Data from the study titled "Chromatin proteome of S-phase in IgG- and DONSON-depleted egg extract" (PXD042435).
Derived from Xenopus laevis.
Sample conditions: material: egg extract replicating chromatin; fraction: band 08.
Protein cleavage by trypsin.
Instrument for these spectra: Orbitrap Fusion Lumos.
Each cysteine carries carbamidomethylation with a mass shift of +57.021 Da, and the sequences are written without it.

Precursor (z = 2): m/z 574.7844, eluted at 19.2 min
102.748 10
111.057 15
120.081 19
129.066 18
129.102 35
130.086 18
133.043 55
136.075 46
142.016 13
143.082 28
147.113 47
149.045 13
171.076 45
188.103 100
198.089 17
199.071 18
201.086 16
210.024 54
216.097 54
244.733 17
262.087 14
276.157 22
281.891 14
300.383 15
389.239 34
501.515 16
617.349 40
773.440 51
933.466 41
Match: NTCGVLDLEK (99%)
Mods: only the fixed ones; Chemical formula: C47H81N13O18S; Theoretical neutral mass: 1147.5543 Da; Share of listed intensity explained: 62%; Bonds covered: 6 of 9; Observed mass: 1147.554 Da
Labelled peaks: 129.102 is y1-H2O | 130.086 is y1-NH3 | 133.043 is C(cam) immonium | 147.113 is y1 | 188.103 is a2 | 198.089 is b2-H2O | 199.071 is b2-NH3 | 216.097 is b2 | 262.087 is internal-TC | 276.157 is y2 | 389.239 is y3 | 617.349 is y5 | 773.440 is y7 | 933.466 is y8